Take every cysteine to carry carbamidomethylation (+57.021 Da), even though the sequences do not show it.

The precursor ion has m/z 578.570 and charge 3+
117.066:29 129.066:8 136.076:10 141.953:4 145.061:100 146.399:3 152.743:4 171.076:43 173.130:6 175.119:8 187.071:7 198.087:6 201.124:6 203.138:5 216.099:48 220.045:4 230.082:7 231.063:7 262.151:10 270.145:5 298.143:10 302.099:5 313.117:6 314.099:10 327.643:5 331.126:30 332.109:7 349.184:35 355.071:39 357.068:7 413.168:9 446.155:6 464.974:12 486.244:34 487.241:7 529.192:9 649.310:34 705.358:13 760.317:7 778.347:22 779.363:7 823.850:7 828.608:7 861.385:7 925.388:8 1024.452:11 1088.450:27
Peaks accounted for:
117.066: a2
129.066: int GA
136.076: immonium Y
145.061: b2
173.130: int TV-28
175.119: y1
187.071: int AD
198.087: b3-18
201.124: int TV
216.099: b3
231.063: int DD
262.151: y2
302.099: int ADD
313.117: b4-18
314.099: int DDT-18
331.126: b4
332.109: int DDT
349.184: y3
446.155: b5
486.244: y4
529.192: b6-18
649.310: y5
778.347: y6
823.850: y14^2
861.385: y7-64
925.388: y7
1024.452: y8-64
1088.450: y8
Leading candidate: SGADDTVYM(ox)EYHSSR
Confidence: 90%
Modifications: oxidation on M9
Elemental formula: C71H104N20O29S
Calculated mass: 1732.6999 Da
Taxon: Homo sapiens

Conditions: Sampled organism(s): Homo sapiens. Ions fragmented via HCD.